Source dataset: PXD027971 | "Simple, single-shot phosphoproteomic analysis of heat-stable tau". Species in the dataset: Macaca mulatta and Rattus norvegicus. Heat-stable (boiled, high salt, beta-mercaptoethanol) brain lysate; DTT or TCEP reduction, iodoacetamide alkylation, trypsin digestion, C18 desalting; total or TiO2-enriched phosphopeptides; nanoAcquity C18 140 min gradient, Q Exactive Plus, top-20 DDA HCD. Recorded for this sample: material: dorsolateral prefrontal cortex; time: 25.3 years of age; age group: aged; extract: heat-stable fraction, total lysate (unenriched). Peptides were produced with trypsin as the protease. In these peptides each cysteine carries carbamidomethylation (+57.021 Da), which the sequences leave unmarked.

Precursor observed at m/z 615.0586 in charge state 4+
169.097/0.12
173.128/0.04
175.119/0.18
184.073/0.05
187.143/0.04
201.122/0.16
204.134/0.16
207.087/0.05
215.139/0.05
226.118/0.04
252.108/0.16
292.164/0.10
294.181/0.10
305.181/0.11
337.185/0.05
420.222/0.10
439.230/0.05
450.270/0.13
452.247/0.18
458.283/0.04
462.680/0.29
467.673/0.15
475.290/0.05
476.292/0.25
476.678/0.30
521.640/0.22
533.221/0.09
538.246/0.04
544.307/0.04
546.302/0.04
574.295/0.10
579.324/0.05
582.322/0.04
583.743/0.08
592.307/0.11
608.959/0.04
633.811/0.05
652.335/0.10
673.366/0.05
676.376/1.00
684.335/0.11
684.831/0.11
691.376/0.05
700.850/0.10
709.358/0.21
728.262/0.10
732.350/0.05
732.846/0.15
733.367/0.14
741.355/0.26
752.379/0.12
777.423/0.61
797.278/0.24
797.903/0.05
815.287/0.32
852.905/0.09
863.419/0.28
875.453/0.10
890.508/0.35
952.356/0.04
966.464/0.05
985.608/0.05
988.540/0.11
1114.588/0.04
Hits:
#1 YKQATVGDINTERPGM[Oxidation]LDFTGK	99%
Modifications: oxidation on M16; Calculated mass: 2456.2006 Da; Precursor mass error: +1.9 ppm; Cleavages seen: 11 of 21; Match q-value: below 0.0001; From protein: Acyl-CoA-binding protein (DBI, A0A1D5QGH2); Order not shown by the fragments: Y1-K2, A4-T5, G7-D8, E12-D18, G21-K22
Ions assigned: y2 (204.134); b2 (292.164); y3 (305.181); b6-H2O^2 (337.185); b3 (420.222); y4 (452.247); b5-H2O (574.295); b5 (592.307); y11^2 (633.811); y12-CH4SO^2 (652.335); b6-H2O (673.366); y12^2 (684.335); y12^2 iso1 (684.831); b6 (691.376); y13-CH4SO^2 (709.358); y13-H2O^2 (732.350); y13-NH3^2 (732.846); y13^2 (741.355); y14^2 (797.903); b8 (863.419)
Probably co-isolated: HNNCMASHLTPAVYAR, 3+, precursor 614.62. Ions: y1 (175.119); b2 (252.108); y5 (579.324); y6 (676.376); b6 (728.262); y7 (777.423); b7 (815.287); y8 (890.508)